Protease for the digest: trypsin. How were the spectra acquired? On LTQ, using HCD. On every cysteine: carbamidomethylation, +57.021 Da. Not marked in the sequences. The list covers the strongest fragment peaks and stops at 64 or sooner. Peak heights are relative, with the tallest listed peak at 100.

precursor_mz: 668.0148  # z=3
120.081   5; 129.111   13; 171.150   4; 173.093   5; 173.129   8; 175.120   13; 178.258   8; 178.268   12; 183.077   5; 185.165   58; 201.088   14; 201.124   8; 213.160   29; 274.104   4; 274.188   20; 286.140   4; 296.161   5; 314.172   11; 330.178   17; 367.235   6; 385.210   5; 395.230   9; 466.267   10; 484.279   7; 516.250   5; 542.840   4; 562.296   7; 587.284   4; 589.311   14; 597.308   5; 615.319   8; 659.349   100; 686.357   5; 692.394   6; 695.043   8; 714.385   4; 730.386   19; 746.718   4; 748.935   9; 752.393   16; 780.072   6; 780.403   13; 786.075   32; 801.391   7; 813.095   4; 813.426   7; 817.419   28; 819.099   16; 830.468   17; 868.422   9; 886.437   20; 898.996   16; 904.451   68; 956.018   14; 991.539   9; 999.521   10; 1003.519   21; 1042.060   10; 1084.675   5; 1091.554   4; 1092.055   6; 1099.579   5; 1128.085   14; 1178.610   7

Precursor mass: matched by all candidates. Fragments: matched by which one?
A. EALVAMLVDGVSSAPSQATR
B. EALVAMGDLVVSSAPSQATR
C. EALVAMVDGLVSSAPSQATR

Candidate C, EALVAMVDGLVSSAPSQATR.

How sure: near certain
Peak identities: 659.349 = y6+ | 904.451 = y9+ | 185.165 = LV-CO internal | 213.160 = LV internal | 817.419 = y8+ | 1003.519 = y10+ | 886.437 = b9+ | 730.386 = y7+ | 330.178 = y6++ | 201.088 = b2+ | 175.120 = y1+ | 314.172 = b3+ | 466.267 = b5-H2O+ | 999.521 = b10+ | 868.422 = b9-H2O+ | 395.230 = b4-H2O+ | 615.319 = b6+ | 562.296 = y5+ | 484.279 = b5+ | 296.161 = b3-H2O+ | 173.093 = a2+ | 597.308 = b6-H2O+ | 1099.579 = y11-NH3+ | 385.210 = VDGL internal | 183.077 = b2-H2O+ | 714.385 = b7+ | 286.140 = DGL internal